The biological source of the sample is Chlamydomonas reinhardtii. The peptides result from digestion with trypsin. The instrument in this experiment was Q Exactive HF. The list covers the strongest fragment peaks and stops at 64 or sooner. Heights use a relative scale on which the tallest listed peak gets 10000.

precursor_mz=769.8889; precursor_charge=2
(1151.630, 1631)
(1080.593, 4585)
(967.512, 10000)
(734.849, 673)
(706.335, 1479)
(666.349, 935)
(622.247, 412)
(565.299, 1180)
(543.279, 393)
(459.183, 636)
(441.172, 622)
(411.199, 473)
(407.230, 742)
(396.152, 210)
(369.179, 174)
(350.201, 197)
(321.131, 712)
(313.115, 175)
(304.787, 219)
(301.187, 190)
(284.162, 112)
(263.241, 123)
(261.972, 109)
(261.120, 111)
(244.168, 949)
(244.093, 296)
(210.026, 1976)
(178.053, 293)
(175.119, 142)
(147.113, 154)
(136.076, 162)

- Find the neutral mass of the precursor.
  1537.763 Da, i.e. (m/z − 1.00728) × 2.

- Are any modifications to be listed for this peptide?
  No, nothing to report.

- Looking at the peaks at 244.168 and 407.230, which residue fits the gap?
  They sit 163.062 apart, and that matches tyrosine (Y) (residue mass 163.063).

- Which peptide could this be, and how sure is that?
  GADGSAISTLTGTYPK (prob. 99%)

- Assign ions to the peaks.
  imm Y = 136.076, y1 = 147.113, b3 = 244.093, y2 = 244.168, y3 = 407.230, b6-H2O = 441.172, b6 = 459.183, y5 = 565.299, y6 = 666.349, y9 = 967.512, y10 = 1080.593, y11 = 1151.630

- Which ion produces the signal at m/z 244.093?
  Assignment for m/z 244.093: b3, i.e. the first 3 residues (GAD), charge 1+.